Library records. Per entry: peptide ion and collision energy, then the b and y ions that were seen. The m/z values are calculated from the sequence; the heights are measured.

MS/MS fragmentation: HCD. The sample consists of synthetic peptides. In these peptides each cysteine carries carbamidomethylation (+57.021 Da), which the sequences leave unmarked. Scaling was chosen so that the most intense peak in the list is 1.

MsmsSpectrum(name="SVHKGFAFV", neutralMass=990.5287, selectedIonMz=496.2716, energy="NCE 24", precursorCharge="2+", ions={437.732: (1.00, "b8(2+)"), 403.221: (0.91, "y7(2+)"), 805.436: (0.33, "y7"), 727.389: (0.29, "b7"), 265.155: (0.29, "y2"), 874.457: (0.21, "b8"), 118.086: (0.14, "y1"), 187.108: (0.14, "b2"), 324.167: (0.12, "b3"), 668.377: (0.12, "y6"), 656.352: (0.09, "b6"), 364.198: (0.06, "b7(2+)"), 452.756: (0.06, "y8(2+)"), 452.262: (0.04, "b4"), 336.192: (0.02, "y3"), 509.283: (0.01, "b5"), 540.282: (0.01, "y5"), 328.679: (0.01, "b6(2+)"), 483.260: (0.01, "y4")})

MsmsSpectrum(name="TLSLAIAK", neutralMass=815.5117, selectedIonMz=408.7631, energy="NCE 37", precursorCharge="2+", ions={215.139: (1.00, "b2"), 147.113: (0.98, "y1"), 218.150: (0.30, "y2"), 602.387: (0.21, "y6"), 331.234: (0.19, "y3"), 402.271: (0.11, "y4")})

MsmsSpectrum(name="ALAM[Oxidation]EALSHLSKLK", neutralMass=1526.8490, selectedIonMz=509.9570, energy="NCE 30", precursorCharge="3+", ions={672.371: (1.00, "y12(2+)"), 185.128: (0.42, "b2"), 636.853: (0.32, "y11(2+)"), 563.335: (0.25, "y10(2+)"), 812.499: (0.12, "y7"), 147.113: (0.11, "y1"), 498.814: (0.09, "y9(2+)"), 475.324: (0.08, "y4"), 588.408: (0.07, "y5"), 260.197: (0.07, "y2"), 256.166: (0.07, "b3"), 925.583: (0.07, "y8"), 1125.663: (0.06, "y10"), 996.620: (0.05, "y9"), 725.467: (0.05, "y6"), 728.913: (0.04, "y13(2+)"), 463.295: (0.04, "y8(2+)"), 388.292: (0.03, "y3"), 532.244: (0.03, "b5"), 406.753: (0.03, "y7(2+)"), 363.237: (0.02, "y6(2+)"), 403.201: (0.01, "b4"), 691.379: (0.01, "b13(2+)"), 470.731: (0.01, "b9(2+)"), 716.365: (0.01, "b7"), 527.273: (0.01, "b10(2+)"), 603.281: (0.01, "b6")})

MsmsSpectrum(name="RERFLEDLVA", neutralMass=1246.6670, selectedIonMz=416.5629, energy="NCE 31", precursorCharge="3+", ions={473.741: (1.00, "b7(2+)"), 530.283: (0.15, "b8(2+)"), 416.227: (0.03, "b6(2+)"), 579.817: (0.02, "b9(2+)"), 189.123: (0.01, "y2"), 351.706: (0.01, "b5(2+)"), 1059.558: (0.01, "b8"), 221.630: (0.01, "b3(2+)"), 295.164: (0.01, "b4(2+)"), 946.474: (0.01, "b7"), 286.151: (0.01, "b2"), 417.234: (0.01, "y4"), 442.252: (0.01, "b3"), 831.447: (0.01, "b6"), 589.320: (0.01, "b4")})

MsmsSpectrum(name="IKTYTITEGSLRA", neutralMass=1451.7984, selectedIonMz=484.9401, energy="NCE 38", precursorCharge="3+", ions={503.294: (1.00, "y5"), 632.336: (0.52, "y6"), 733.384: (0.43, "y7"), 446.272: (0.16, "y4"), 359.240: (0.11, "y3"), 607.345: (0.11, "b5"), 246.156: (0.11, "y2"), 242.186: (0.08, "b2"), 343.234: (0.04, "b3"), 720.429: (0.02, "b6"), 846.468: (0.02, "y8"), 223.640: (0.02, "y4(2+)"), 506.297: (0.02, "b4"), 947.516: (0.01, "y9"), 411.242: (0.01, "b7(2+)"), 1110.579: (0.01, "y10"), 1211.627: (0.01, "y11")})

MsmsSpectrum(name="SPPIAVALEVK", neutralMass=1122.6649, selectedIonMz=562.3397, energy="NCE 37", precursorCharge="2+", ions={939.587: (1.00, "y9"), 185.092: (0.70, "b2"), 729.451: (0.52, "y7"), 147.113: (0.44, "y1"), 559.345: (0.28, "y5"), 246.181: (0.27, "y2"), 518.824: (0.25, "y10(2+)"), 488.308: (0.25, "y4"), 282.145: (0.23, "b3"), 658.413: (0.21, "y6"), 842.535: (0.18, "y8"), 470.297: (0.15, "y9(2+)"), 375.224: (0.12, "y3"), 395.229: (0.04, "b4")})

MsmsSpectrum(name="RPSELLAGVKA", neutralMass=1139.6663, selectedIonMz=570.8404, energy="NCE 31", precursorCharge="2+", ions={923.531: (1.00, "b9"), 824.462: (0.57, "b8"), 218.150: (0.45, "y2"), 767.441: (0.15, "b7"), 696.404: (0.13, "b6"), 412.735: (0.07, "b8(2+)"), 583.320: (0.07, "b5"), 384.224: (0.06, "b7(2+)"), 374.240: (0.05, "y4"), 445.277: (0.03, "y5"), 348.706: (0.03, "b6(2+)"), 984.572: (0.03, "y10"), 317.218: (0.03, "y3"), 470.236: (0.02, "b4"), 526.317: (0.02, "b10(2+)"), 254.161: (0.01, "b2"), 492.790: (0.01, "y10(2+)"), 558.361: (0.01, "y6"), 462.269: (0.01, "b9(2+)"), 1051.626: (0.01, "b10"), 671.445: (0.01, "y7"), 292.164: (0.01, "b5(2+)")})

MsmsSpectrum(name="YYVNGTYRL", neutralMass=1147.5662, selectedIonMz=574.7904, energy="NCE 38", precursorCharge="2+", ions={822.447: (1.00, "y7"), 723.378: (0.89, "y6"), 609.336: (0.33, "y5"), 327.134: (0.30, "b2"), 985.510: (0.27, "y8"), 132.102: (0.20, "y1"), 451.266: (0.11, "y3")})

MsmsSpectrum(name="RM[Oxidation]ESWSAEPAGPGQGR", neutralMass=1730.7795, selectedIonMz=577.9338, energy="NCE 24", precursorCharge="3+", ions={370.196: (1.00, "y8(2+)"), 739.385: (0.74, "y8"), 993.409: (0.48, "b8"), 571.295: (0.26, "y6"), 864.367: (0.24, "b7"), 514.273: (0.16, "y5"), 793.330: (0.13, "b6"), 642.332: (0.11, "y7"), 706.298: (0.09, "b5"), 497.208: (0.08, "b8(2+)"), 286.151: (0.05, "y6(2+)"), 257.640: (0.05, "y5(2+)"), 545.735: (0.05, "b9(2+)"), 609.764: (0.04, "b11(2+)"), 432.687: (0.04, "b7(2+)"), 868.427: (0.04, "y9"), 581.253: (0.03, "b10(2+)"), 434.717: (0.03, "y9(2+)"), 397.169: (0.03, "b6(2+)"), 433.186: (0.02, "b3"), 232.140: (0.02, "y2"), 353.652: (0.02, "b5(2+)"), 417.220: (0.02, "y4"), 1218.521: (0.01, "b11"), 321.670: (0.01, "y7(2+)"), 520.218: (0.01, "b4"), 939.464: (0.01, "y10"), 1161.499: (0.01, "b10"), 360.199: (0.01, "y3"), 658.290: (0.01, "b12(2+)"), 1026.496: (0.01, "y11"), 470.236: (0.01, "y10(2+)")})

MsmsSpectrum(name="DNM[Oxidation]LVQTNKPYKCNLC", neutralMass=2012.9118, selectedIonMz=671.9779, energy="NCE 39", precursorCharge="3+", ions={179.048: (1.00, "y1"), 377.113: (0.63, "b3"), 230.077: (0.46, "b2"), 954.417: (0.26, "y7"), 292.133: (0.22, "y2"), 694.301: (0.12, "y5"), 490.197: (0.06, "b4"), 857.364: (0.05, "y6"), 566.206: (0.04, "y4"), 1297.603: (0.03, "y10"), 1082.512: (0.03, "y8"), 477.712: (0.03, "y7(2+)"), 1196.555: (0.02, "y9"), 406.175: (0.02, "y3")})

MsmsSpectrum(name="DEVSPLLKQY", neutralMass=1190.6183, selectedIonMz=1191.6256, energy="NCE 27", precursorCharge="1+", ions={761.456: (1.00, "y6"), 1010.552: (0.91, "b9"), 754.398: (0.77, "b7"), 438.235: (0.66, "y3"), 641.314: (0.50, "b6"), 551.319: (0.36, "y4"), 848.488: (0.35, "y7"), 431.177: (0.26, "b4"), 528.230: (0.18, "b5"), 882.493: (0.15, "b8"), 310.140: (0.14, "y2"), 947.556: (0.11, "y8"), 344.145: (0.10, "b3"), 1076.599: (0.09, "y9"), 245.077: (0.07, "b2"), 664.403: (0.01, "y5")})